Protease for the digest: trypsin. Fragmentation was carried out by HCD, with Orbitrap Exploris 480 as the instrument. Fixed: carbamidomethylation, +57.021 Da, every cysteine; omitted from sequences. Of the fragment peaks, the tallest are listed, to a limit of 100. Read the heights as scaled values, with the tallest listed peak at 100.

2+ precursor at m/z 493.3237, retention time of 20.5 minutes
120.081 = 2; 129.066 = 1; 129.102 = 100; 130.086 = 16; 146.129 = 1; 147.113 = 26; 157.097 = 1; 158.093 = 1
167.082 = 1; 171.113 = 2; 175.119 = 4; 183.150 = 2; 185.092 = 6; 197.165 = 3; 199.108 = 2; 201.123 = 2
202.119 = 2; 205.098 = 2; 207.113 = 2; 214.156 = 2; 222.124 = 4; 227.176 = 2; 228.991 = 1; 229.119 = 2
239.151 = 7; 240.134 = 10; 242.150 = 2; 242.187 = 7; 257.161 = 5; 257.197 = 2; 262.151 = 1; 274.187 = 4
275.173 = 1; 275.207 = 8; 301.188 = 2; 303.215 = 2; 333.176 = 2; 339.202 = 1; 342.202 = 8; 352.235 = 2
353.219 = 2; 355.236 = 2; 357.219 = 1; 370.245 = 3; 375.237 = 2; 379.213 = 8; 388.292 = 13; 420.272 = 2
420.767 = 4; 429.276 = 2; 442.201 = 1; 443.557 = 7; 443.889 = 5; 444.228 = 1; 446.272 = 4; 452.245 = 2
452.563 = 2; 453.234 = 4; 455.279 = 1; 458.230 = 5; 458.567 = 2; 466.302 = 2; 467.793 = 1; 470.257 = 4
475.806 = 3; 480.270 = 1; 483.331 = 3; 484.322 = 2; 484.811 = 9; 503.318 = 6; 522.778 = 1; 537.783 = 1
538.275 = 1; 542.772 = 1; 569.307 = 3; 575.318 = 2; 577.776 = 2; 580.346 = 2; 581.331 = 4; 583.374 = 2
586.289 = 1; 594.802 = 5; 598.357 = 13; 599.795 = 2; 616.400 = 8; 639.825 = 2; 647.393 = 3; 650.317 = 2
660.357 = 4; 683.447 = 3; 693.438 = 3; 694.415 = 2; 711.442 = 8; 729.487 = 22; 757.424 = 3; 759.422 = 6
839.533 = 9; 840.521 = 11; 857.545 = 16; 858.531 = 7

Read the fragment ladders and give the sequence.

The precursor, m/z 493.3237 with charge state 2+, has neutral mass 984.633 Da.

From the C-terminus, the y series, with water plus one proton (19.018) as its origin:
y1 147.113: +128.095 = K
y2 275.207: +128.094 = K
y3 388.292: +113.085 = L/I
y4 503.318: +115.026 = D
y5 616.400: +113.082 = L/I
y6 729.487: +113.087 = L/I
y(n) 857.545: +128.058 = tentatively Q, or A + G, order unknown
From the end of the y ladder to the whole peptide (MH+): 128.10 = K

With a proton (1.007) as the starting point, the b ladder from the N-terminus reads:
b(n) 257.161: +256.154 = tentatively K + Q, order unknown
b(n) 370.245: +113.084 = L/I
b(n) 483.331: +113.086 = L/I
b(n) 598.357: +115.026 = D
b(n) 711.442: +113.085 = L/I
b(n) 839.533: +128.091 = K
The gap from the last b ion to the whole peptide (MH+, less water) is 128.10, which corresponds to K

These steps get as far as K(128.058 Da)LLDLKK, leaving the gaps open. L = Leu or Ile.

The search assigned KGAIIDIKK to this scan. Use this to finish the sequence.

GA accounts for the 128.058 gap (calc. 128.059).
Its calculated mass is 984.633 Da, and the precursor gives 984.633.

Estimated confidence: 0.99
What each peak is: 129.102 y1-H2O, 147.113 y1, 729.487 y6, 857.545 y8, 130.086 y1-NH3, 598.357 b6, 388.292 y3, 840.521 y8-NH3, 240.134 b3-NH3, 484.811 precursor-NH3++, 839.533 b8, 711.442 b7, 275.207 y2, 616.400 y5, 342.202 int(IID), 242.187 int(IK), 239.151 b3-H2O, 503.318 y4, 257.161 b3, 581.331 b6-NH3, 420.767 y8-NH3++, 483.331 b5, 370.245 b4, 683.447 a7, 242.150 int(GAI), 229.119 int(ID), 420.272 b8++, 484.322 precursor-H2O++, 353.219 b4-NH3, 580.346 b6-H2O, 694.415 b7-NH3, 466.302 b5-NH3, 355.236 int(GAII), 227.176 int(II), 257.197 y2-H2O, 201.123 int(ID-CO), 352.235 b4-H2O, 429.276 y8++, 129.066 int(GA)